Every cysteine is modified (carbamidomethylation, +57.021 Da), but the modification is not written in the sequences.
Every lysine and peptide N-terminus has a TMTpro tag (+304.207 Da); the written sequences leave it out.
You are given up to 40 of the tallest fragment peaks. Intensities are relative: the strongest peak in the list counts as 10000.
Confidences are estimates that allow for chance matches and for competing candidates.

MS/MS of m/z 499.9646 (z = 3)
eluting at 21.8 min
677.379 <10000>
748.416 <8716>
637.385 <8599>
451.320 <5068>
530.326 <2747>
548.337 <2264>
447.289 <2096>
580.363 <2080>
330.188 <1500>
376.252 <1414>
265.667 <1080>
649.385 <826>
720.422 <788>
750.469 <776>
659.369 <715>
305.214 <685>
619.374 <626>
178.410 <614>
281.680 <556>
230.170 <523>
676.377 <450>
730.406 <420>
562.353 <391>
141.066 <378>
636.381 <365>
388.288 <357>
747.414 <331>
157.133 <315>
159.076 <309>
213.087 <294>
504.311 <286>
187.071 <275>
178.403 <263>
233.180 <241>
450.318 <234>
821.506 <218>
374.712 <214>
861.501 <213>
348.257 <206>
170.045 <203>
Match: AATEALGEK
P(correct): 0.99
Modifications: only the fixed ones | Calculated mass: 1496.8696 Da | Intensity explained: 87% | Cleavages seen: 8 of 8 | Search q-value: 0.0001 | From protein: Myosin phosphatase Rho-interacting protein (MPRIP, Q6WCQ1) | Residues: 968-976
Labelled peaks: 159.076 int. GE-CO; 187.071 int. GE; 281.680 y2-H2O++; 305.214 intact tag; 348.257 a1+; 376.252 b1+; 447.289 b2+; 451.320 y1+; 530.326 b3-H2O+; 548.337 b3+; 562.353 y2-H2O+; 580.363 y2+; 619.374 y3-H2O+; 637.385 y3+; 649.385 a4+; 659.369 b4-H2O+; 677.379 b4+; 720.422 a5+; 730.406 b5-H2O+; 748.416 b5+; 750.469 y4+; 821.506 y5+; 861.501 b6+

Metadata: Organism(s): Homo sapiens. Digested with trypsin. The measurements used Orbitrap Fusion Lumos as the mass spectrometer and HCD for fragmentation.